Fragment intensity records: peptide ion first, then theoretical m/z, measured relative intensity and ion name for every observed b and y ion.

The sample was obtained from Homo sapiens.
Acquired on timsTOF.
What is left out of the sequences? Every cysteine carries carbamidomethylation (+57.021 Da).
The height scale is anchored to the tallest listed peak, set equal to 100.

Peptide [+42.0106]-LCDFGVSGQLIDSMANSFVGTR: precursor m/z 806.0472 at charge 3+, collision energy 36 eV
333.188 41 y3
431.159 60 b3
432.257 68 y4
535.258 76 y10^2+
578.228 47 b4
579.325 31 y5
635.249 100 b5
666.357 64 y6
734.318 59 b6
780.400 31 y7
821.350 63 b7
841.912 39 y16^2+
851.437 38 y8
878.371 23 b8
919.957 50 y18^2+
982.477 51 y9
993.491 40 y19^2+
1006.430 53 b9
1069.510 40 y10
1119.514 24 b10
1131.020 47 y21^2+
1184.536 75 y11
1232.598 28 b11
1297.620 34 y12
1347.625 25 b12

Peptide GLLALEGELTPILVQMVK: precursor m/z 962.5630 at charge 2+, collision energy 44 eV
284.197 49 b3
355.234 87 b4
377.222 26 y3
468.318 37 b5
505.280 40 y4
597.361 63 b6
604.349 48 y5
654.382 38 b7
783.425 26 b8
896.509 100 b9
927.570 43 y8
997.556 47 b10
1028.617 26 y9
1141.701 33 y10
1270.744 34 y11
1320.777 38 b13
1327.765 27 y12
1419.846 15 b14
1456.808 22 y13

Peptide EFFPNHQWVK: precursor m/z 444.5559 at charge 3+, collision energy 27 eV
246.181 52 y2
277.118 93 b2
349.193 78 y5^2+
406.214 66 y6^2+
432.261 91 y3
454.741 100 y7^2+
528.275 80 y8^2+
560.319 62 y4
593.277 68 b9^2+
697.378 65 y5
811.421 68 y6
908.474 48 y7
1086.479 46 b8

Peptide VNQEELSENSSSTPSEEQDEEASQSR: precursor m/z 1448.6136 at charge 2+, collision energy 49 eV
677.321 54 y6
800.378 26 b7
921.391 100 y8
1217.528 47 b11
1405.608 17 b13
1491.619 20 y13

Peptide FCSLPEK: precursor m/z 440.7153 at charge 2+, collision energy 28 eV
276.155 13 y2
308.106 14 b2
373.208 100 y3
395.138 11 b3
486.292 7 y4
573.324 59 y5
605.275 9 b5
733.355 46 y6

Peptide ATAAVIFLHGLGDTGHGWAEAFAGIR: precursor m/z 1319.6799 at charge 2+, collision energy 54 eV
315.166 100 b4
674.387 28 b7
787.471 67 b8
924.530 31 b9
981.552 20 b10

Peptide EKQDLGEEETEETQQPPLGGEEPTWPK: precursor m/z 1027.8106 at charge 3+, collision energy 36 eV
614.314 39 b5
654.335 100 y12^2+
757.388 61 y6
887.884 92 b15^2+
943.452 50 y8
1000.473 28 y9
1307.663 39 y12

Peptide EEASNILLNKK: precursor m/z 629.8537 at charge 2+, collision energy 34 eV
259.092 25 b2
275.208 50 y2
330.130 43 b3
389.251 100 y3
417.162 23 b4
502.335 70 y4
531.205 26 b5
615.419 79 y5
644.289 53 b6
728.503 39 y6
757.373 30 b7
842.546 83 y7
870.457 20 b8
929.578 73 y8
984.500 20 b9
1000.615 40 y9
1112.595 30 b10
1129.658 24 y10

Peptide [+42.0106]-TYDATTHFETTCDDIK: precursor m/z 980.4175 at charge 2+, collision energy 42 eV
493.193 35 b4
650.281 23 y5
695.288 18 b6
751.329 19 y6
832.347 45 b7
852.377 42 y7
979.416 42 b8
981.419 100 y8
1108.458 27 b9
1128.488 19 y9
1265.547 39 y10
1470.584 26 b12

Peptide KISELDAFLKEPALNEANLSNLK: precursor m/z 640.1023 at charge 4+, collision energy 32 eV
260.197 23 y2
329.218 49 b3
374.240 51 y3
379.208 40 b7^2+
444.743 64 y8^2+
452.742 39 b8^2+
458.261 55 b4
461.272 84 y4
501.764 31 y9^2+
509.284 70 b9^2+
558.306 29 y10^2+
571.345 56 b5
574.356 45 y5
637.853 47 b11^2+
686.372 30 b6
686.380 37 b12^2+
688.399 92 y6
721.898 100 b13^2+
757.409 29 b7
759.436 64 y7
770.920 46 y14^2+
778.440 96 b14^2+
827.462 75 y15^2+
835.462 97 b15^2+
888.479 38 y8
899.983 20 b16^2+
900.996 35 y16^2+
904.477 46 b8
935.501 49 b17^2+
992.523 20 b18^2+
1002.521 25 y9
1017.562 26 b9
1092.581 28 b20^2+
1115.605 25 y10
1145.656 18 b10
1158.608 33 y21^2+
1274.699 20 b11
1442.789 22 b13

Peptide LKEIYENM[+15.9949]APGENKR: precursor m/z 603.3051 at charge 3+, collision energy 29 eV
350.690 82 y6^2+
371.229 32 b3
386.209 80 y7^2+
417.257 19 y3
445.735 53 b7^2+
459.727 68 y8^2+
516.748 73 y9^2+
519.252 69 b8^2+
546.299 24 y4
603.297 100 b10^2+
603.321 85 y5
662.801 56 y11^2+
700.374 35 y6
719.343 33 y12^2+
771.411 33 y7
776.419 26 b6
783.865 46 y13^2+
847.912 40 y14^2+
890.462 21 b7
1108.534 26 b9

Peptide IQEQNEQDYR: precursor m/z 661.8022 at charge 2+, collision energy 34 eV
242.150 74 b2
338.182 47 y2
371.193 100 b3
453.209 60 y3
581.268 67 y4
613.294 58 b5
742.337 87 b6
824.353 71 y6
870.395 72 b7
952.412 83 y7
985.422 41 b8
1081.454 48 y8